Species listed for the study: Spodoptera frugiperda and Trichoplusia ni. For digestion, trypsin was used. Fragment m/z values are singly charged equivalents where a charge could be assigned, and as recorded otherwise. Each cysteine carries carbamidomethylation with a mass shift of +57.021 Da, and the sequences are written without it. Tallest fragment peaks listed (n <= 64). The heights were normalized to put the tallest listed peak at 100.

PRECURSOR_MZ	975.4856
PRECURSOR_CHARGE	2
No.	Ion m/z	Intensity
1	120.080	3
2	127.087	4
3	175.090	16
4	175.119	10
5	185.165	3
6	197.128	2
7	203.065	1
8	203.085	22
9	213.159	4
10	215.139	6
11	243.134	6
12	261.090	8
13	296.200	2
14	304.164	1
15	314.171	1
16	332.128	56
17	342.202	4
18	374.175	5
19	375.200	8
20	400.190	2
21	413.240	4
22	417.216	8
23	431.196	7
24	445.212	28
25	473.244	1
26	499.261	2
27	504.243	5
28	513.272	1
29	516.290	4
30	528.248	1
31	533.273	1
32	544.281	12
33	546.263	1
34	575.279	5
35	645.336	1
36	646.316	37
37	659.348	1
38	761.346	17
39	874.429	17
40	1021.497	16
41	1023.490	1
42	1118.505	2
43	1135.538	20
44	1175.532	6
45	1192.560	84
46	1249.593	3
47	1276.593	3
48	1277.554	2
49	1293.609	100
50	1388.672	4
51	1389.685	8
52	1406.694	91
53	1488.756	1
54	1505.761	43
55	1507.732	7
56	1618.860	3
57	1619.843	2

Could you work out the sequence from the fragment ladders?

The precursor appears at m/z 975.4856 with charge 2+; its neutral mass is 1948.957 Da.

y series, read from the C-terminus, starting from water plus a proton (19.018):
y1 175.119: +156.101 = R
y2 304.164: +129.045 = E
y3 375.200: +71.036 = A
y4 504.243: +129.043 = E
y5 575.279: +71.036 = A
y6 646.316: +71.037 = A
y7 761.346: +115.030 = D
y8 874.429: +113.083 = L/I
y9 1021.497: +147.068 = F
y10 1135.538: +114.041 = N
y11 1192.560: +57.022 = G
y12 1293.609: +101.049 = T
y13 1406.694: +113.085 = L/I
y14 1505.761: +99.067 = V
y15 1618.860: +113.099 = L/I
What remains between the final y ion and the whole peptide (MH+)? 331.10 = a stretch of undetermined residues

For the b series, read from the N-terminus and start from a proton (1.007):
b2 203.085: +202.078 = a gap that could be A + M, or D + S, or T + T
b3 332.128: +129.043 = E
b4 445.212: +113.084 = L/I
b5 544.281: +99.069 = V

Result: [202.078 Da]ELVLTGNFLDAAEAER, incomplete where a mass is shown. L is written for L/I.

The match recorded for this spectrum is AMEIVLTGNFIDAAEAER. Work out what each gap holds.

- AM: calculated 202.078, observed 202.078
Its calculated mass is 1948.956 Da, and the precursor gives 1948.957.

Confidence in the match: 99%
Interpreted peaks:
ion	m/z
immonium F	120.080
a2	175.090
y1	175.119
IV-CO internal	185.165
LT-H2O internal	197.128
b2	203.085
IV internal	213.159
LT internal	215.139
EI internal	243.134
ME internal	261.090
y2	304.164
b3	332.128
EIV internal	342.202
MEI internal	374.175
y3	375.200
a4	417.216
b4	445.212
MEIV internal	473.244
y4	504.243
a5	516.290
b5	544.281
y5	575.279
y6	646.316
y7	761.346
y8	874.429
y9	1021.497
y10-NH3	1118.505
y10	1135.538
y11-NH3	1175.532
y11	1192.560
y12-NH3	1276.593
y12	1293.609
y13-H2O	1388.672
y13	1406.694
y14	1505.761
y15	1618.860